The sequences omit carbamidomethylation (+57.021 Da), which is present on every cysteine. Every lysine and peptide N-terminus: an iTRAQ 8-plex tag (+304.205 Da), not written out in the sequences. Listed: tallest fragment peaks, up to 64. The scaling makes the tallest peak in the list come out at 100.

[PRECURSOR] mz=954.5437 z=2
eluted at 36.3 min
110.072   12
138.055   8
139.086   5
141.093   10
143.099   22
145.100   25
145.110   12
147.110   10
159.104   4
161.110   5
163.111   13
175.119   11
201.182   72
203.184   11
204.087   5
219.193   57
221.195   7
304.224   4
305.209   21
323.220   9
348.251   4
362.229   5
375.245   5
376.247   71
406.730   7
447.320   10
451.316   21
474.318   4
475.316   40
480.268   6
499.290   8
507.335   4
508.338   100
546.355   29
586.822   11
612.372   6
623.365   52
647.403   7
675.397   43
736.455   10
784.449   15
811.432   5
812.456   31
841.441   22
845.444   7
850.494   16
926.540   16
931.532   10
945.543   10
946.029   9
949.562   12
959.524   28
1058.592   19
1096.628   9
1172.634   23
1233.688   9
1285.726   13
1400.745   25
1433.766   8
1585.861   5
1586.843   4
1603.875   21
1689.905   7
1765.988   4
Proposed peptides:
1) AVAEHFVNIN(deam)GK - very strong, 99%
Elemental formula: C72[13C]14H138N22[15N]2O24
Explained intensity: 58%
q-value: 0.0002
Measured neutral mass: 1907.073 Da
What each peak is:
imm(H)	110.072
a1	348.251
b1	376.247
a2	447.320
y1	451.316
b2	475.316
b6²⁺	480.268
y2	508.338
b3	546.355
b8²⁺	586.822
y3	623.365
a4	647.403
b4	675.397
y4	736.455
b5	812.456
y5	850.494
a6	931.532
p-H2O²⁺	945.543
p-NH3²⁺	946.029
y6	949.562
b6	959.524
b7	1058.592
y7	1096.628
b8	1172.634
y8	1233.688
b9	1285.726
b10	1400.745
y10	1433.766

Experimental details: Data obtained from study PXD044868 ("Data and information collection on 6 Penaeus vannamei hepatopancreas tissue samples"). The biological source of the sample is Penaeus vannamei. Experimental condition: material: hepatopancreas; treatment: white spot syndrome virus infection; time: 12 h post infection. Peptides were produced with trypsin as the protease. The spectra were recorded on Q Exactive HF.